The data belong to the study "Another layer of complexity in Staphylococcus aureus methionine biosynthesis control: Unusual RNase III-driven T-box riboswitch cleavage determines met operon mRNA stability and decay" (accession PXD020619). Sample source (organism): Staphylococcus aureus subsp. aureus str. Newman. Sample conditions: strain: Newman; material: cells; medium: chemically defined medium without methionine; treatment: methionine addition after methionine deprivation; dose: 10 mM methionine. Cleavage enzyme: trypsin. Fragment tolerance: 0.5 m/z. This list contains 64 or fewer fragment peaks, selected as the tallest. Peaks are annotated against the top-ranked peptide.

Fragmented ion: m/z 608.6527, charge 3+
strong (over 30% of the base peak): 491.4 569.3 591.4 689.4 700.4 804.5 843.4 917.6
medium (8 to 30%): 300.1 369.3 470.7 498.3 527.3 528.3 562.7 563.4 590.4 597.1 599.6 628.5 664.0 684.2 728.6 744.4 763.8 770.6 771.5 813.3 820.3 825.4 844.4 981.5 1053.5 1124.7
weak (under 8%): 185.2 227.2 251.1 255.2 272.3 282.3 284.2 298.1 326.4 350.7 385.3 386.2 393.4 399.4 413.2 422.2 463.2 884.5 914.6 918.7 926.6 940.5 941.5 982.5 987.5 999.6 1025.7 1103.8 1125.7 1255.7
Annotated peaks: 298.1 (y2); 369.3 (y3); 498.3 (y4); 569.3 (y5); 700.4 (y6); 350.7 (y6^2+); 771.5 (y7); 386.2 (y7^2+); 884.5 (y8); 981.5 (y9); 491.4 (y9^2+); 813.3 (y15^2+); 399.4 (b4); 528.3 (b5); 744.4 (b7); 843.4 (b8); 422.2 (b8^2+); 940.5 (b9); 470.7 (b9^2+); 1053.5 (b10); 527.3 (b10^2+); 1124.7 (b11); 562.7 (b11^2+); 1255.7 (b12); 628.5 (b12^2+); 664.0 (b13^2+); 728.6 (b14^2+); 763.8 (b15^2+); 820.3 (b16^2+); 804.5 (y15-H2O^2+); 825.4 (b8-H2O); 413.2 (b8-H2O^2+); 300.1 (a3); 844.4 (b8 iso1); 941.5 (b9 iso1); 982.5 (y9 iso1); 1125.7 (b11 iso1)
Top hit: VVEAESEVPLAMAEALR[Label:13C(6)15N(4)] (99%)
Matched intensity: 66%
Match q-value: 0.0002
Measured neutral mass: 1822.936 Da
Residues the ladder does not order: E3-A4, S6-E7